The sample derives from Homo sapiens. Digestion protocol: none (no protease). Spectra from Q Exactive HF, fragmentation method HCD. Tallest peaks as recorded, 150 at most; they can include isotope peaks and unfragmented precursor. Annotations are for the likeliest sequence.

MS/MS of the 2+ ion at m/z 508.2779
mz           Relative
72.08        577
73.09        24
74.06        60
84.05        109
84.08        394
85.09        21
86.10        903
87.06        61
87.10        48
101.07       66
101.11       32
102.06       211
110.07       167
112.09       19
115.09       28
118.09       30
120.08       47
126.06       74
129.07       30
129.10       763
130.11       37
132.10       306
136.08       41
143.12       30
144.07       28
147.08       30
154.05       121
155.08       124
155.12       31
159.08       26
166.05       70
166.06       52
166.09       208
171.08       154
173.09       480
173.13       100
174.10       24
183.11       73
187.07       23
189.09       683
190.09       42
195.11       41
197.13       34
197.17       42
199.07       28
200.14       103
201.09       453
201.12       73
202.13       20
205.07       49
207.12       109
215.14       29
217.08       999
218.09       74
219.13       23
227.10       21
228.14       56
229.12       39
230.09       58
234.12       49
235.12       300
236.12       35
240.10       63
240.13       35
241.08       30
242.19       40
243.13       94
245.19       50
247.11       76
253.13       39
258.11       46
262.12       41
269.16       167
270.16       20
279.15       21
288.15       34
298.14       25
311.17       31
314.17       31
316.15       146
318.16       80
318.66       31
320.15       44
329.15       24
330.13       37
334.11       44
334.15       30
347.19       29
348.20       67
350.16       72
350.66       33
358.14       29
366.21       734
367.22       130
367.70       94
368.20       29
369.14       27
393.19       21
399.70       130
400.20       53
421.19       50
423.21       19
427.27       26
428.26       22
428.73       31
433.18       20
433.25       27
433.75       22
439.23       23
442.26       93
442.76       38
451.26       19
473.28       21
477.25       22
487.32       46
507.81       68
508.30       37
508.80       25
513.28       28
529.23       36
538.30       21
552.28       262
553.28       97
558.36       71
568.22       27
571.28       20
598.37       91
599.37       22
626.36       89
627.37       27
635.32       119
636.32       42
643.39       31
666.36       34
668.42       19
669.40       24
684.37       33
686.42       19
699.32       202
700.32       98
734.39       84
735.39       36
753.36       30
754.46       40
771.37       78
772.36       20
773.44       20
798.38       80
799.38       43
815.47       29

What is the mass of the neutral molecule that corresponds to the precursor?
(m/z − 1.00728) × 2 = 1014.541 Da.

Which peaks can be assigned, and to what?
84.05: imm E-H2O
84.08: imm K-NH3
85.09: imm K-NH3 iso1
86.10: imm L/I
87.06: imm N
87.10: imm L/I iso1
101.07: imm Q
101.11: imm K
102.06: imm E
132.10: y(1)
173.09: a(2)
174.10: a(2) iso1
201.09: b(2)
245.19: y(2)
329.15: int. EQA
330.13: b(3)
427.27: int. AKNL
487.32: y(4)
529.23: b(5)
558.36: y(5)
669.40: y(6)-NH3
686.42: y(6)
753.36: b(7)-H2O
771.37: b(7)
772.36: b(7) iso1
815.47: y(7)

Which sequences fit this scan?
1) AEEQAKNLL 0.99
Apparently also in the isolation window: SEVM[Oxidation]GEPHL, 2+, precursor 507.73. Ions: b(2) 217.08, y(2) 269.16, b(3) 316.15, y(3) 366.21, y(5) 552.28, y(6) 699.32, y(7) 798.38